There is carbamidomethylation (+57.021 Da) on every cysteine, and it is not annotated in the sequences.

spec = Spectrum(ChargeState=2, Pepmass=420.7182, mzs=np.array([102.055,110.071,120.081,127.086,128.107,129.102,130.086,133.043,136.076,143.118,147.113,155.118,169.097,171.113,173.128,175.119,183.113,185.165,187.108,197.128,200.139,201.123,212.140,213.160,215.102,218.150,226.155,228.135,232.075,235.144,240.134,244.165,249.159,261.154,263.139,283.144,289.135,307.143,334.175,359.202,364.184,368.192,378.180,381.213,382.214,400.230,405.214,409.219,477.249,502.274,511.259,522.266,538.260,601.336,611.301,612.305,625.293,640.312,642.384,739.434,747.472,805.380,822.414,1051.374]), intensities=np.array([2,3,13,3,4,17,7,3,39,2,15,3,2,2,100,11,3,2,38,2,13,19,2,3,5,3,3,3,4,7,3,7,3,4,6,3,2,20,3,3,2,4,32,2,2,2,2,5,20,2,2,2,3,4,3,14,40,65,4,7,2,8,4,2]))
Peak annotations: 147.113 is y1 +K, 307.143 is y2 +C, 378.180 is y3 +A, 477.249 is y4 +V, 640.312 is y5 +Y, 201.123 is b2 +SL, 364.184 is b3 +Y, 129.102 is y1-H2O, 130.086 is y1-NH3, 289.135 is y2-H2O, 183.113 is b2-H2O, 173.128 is a2, 143.118 is internal VA-CO, 171.113 is internal VA, 232.075 is internal AC, 235.144 is internal YV-CO, 263.139 is internal YV, 334.175 is internal YVA, 133.043 is imm(C(cam)), 136.076 is imm(Y)
Interpretation: SLYVACK
How sure: 98%
PTMs: only the fixed ones
Molecular formula: C37H61N9O11S
Calculated mass: 839.4211 Da
Precursor mass error: +0.9 ppm
Matched intensity: 59%
Cleavages seen: 5 of 6
Order taken from the database: S1-L2

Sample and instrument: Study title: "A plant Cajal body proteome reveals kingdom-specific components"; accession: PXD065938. Organism(s): Nicotiana benthamiana. Recorded for this sample: material: leaf nuclear fractions and isolated Cajal bodies; extract: fluorescence-activated sorted nuclei and particles, crosslink reversed; method: label-free, Orbitrap Exploris 480, top20 HCD; pooled peak list. Proteolysis was carried out with trypsin. Where isotope peaks gave a fragment's charge, it was converted to its singly charged m/z.